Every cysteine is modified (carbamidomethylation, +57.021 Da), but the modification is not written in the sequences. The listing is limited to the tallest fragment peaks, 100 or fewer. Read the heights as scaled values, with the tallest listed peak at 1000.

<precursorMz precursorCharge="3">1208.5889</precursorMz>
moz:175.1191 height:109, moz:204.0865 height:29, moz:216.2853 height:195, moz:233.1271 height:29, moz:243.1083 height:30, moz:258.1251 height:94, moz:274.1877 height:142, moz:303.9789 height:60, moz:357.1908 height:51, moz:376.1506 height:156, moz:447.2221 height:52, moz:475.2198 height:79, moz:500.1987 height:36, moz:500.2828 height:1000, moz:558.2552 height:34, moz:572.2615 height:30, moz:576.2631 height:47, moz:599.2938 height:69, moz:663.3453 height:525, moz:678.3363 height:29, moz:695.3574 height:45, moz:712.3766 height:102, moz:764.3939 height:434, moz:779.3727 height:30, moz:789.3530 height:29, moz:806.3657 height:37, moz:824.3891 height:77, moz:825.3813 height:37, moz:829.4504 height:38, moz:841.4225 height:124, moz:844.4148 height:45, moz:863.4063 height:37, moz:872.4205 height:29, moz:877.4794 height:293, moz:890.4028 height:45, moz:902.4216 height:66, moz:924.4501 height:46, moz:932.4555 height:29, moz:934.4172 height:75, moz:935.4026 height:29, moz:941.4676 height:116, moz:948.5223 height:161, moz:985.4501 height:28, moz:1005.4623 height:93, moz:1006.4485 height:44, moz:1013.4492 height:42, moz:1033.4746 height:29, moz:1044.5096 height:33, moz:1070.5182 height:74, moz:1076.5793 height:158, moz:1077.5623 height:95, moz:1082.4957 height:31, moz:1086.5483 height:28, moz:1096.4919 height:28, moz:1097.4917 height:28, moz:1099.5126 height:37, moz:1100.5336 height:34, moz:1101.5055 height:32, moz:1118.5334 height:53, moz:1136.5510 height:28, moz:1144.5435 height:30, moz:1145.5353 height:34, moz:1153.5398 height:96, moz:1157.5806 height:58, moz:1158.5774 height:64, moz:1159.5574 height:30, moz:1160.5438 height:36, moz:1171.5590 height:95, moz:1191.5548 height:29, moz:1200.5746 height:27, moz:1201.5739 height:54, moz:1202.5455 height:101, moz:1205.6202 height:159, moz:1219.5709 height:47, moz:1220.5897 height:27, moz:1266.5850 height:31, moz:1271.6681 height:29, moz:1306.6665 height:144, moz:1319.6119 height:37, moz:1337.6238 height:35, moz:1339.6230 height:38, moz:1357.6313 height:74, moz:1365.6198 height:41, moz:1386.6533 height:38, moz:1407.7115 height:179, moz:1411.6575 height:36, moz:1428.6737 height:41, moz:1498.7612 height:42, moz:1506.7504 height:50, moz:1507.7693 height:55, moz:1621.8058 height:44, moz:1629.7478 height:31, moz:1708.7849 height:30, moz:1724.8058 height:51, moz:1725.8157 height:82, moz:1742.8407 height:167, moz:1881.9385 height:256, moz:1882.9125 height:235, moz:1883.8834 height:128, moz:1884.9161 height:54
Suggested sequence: AWVNQLETQTGEASNLPYDVTTEQALTYPEVR [99%]
PTMs: none; Calculated monoisotopic mass: 3622.7427 Da; Cleavages seen: 23 of 31; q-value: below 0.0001; Protein's organism: Bos taurus; Residues the ladder does not order: A1-W2, N4-Q5, T8-Q9, G11-E12, S14-N15, P17-Y18, D19-V20, P29-E30
Peak identities: 175.1191 (y(1)); 274.1877 (y(2)); 500.2828 (y(4)); 663.3453 (y(5)); 764.3939 (y(6)); 877.4794 (y(7)); 948.5223 (y(8)); 1076.5793 (y(9)); 1205.6202 (y(10)); 1306.6665 (y(11)); 1407.7115 (y(12)); 1621.8058 (y(14)); 1881.9385 (y(16)); 941.4676 (y(16)^2); 258.1251 (b(2)); 357.1908 (b(3)); 599.2938 (b(5)); 712.3766 (b(6)); 841.4225 (b(7)); 1070.5182 (b(9)); 1171.5590 (b(10)); 1357.6313 (b(12)); 1428.6737 (b(13)); 1629.7478 (b(15)); 1742.8407 (b(16)); 932.4555 (y(16)-H2O^2); 695.3574 (b(6)-NH3); 824.3891 (b(7)-NH3); 924.4501 (b(8)-H2O); 1339.6230 (b(12)-H2O); 1411.6575 (b(13)-NH3); 1724.8058 (b(16)-H2O); 1725.8157 (b(16)-NH3); 243.1083 (internal NQ); 376.1506 (internal PYD); 475.2198 (internal PYDV); 576.2631 (internal PYDVT)

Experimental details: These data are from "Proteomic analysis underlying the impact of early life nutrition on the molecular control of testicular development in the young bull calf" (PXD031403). Species sampled: Bos taurus. The peptides result from digestion with trypsin. The instrument in this experiment was Q Exactive; ions were fragmented by HCD.